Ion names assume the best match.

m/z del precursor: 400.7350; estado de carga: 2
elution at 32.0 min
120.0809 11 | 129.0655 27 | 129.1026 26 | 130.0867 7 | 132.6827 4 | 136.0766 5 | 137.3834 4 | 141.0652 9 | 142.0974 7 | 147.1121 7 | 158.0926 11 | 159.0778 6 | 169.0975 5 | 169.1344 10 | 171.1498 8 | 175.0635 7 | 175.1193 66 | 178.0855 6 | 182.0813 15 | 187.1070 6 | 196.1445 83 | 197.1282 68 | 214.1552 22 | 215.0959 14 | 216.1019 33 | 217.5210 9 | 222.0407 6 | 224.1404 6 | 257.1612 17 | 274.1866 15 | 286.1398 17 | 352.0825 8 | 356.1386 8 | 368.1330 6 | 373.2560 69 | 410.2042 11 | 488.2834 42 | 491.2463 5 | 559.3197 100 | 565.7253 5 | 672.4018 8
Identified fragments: y(1) = 175.1193; y(2) = 274.1866; y(3) = 373.2560; y(4) = 488.2834; y(5) = 559.3197; y(6) = 672.4018; y(1)-17 = 158.0926; y(2)-17 = 257.1612; b(2)-18 = 224.1404; b(4)-18 = 410.2042; a(2) = 214.1552; internal ADV = 286.1398
Best hit: QIADVVR - confident
Modified residues: none; Matched intensity: 48%; Bond coverage: 6 of 6; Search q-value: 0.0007; Measured neutral mass: 799.455 Da

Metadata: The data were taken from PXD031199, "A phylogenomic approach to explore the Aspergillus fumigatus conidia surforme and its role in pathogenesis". Conditions of this sample: material: conidial surface peptides (trypsin shaving); medium: potato dextrose agar. Proteins were proteolysed with trypsin. Instrument | Q Exactive HF.